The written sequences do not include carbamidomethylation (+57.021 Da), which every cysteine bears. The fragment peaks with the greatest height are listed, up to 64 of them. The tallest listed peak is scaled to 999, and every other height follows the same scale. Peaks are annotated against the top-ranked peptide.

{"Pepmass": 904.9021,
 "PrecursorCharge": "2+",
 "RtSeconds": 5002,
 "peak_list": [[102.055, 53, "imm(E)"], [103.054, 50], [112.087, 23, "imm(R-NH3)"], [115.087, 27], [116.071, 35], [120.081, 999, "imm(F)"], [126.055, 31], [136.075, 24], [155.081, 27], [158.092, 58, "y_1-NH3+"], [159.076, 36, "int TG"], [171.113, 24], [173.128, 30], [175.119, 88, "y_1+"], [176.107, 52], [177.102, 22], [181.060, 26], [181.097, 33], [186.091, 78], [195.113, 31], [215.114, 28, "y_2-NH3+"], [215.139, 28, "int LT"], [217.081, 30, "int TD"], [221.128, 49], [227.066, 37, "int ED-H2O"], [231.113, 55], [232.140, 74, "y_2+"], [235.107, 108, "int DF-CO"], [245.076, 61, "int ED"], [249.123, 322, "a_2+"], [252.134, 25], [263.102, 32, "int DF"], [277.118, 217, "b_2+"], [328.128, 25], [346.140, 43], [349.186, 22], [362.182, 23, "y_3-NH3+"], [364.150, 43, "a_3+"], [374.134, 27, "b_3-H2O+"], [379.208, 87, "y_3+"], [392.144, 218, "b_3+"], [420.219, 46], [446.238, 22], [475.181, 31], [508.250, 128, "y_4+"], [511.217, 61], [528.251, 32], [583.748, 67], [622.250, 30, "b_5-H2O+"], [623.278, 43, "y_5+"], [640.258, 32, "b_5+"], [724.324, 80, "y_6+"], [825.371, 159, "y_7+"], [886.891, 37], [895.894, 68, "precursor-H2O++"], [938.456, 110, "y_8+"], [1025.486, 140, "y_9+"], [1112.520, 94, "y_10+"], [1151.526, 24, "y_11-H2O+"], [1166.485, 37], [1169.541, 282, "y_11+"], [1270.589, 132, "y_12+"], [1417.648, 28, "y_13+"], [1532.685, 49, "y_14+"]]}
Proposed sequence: FEDFTGSSLTTDEFGR [0.99]
Modifications: none
Molecular formula: C79H113N19O30
Calculated monoisotopic mass: 1807.7901 Da
Precursor mass error: -0.2 ppm
Explained intensity: 79%
Cleavages seen: 14 of 15
Observed mass: 1807.790 Da

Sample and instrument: Species sampled: Brugia malayi. Conditions of this sample: material: microfilariae; time: microfilariae; treatment: PNGase F deglycosylation in 18O water; extract: total tryptic peptides (no enrichment). Proteolysis was carried out with trypsin. Fragmentation was carried out by HCD, with Q Exactive as the instrument.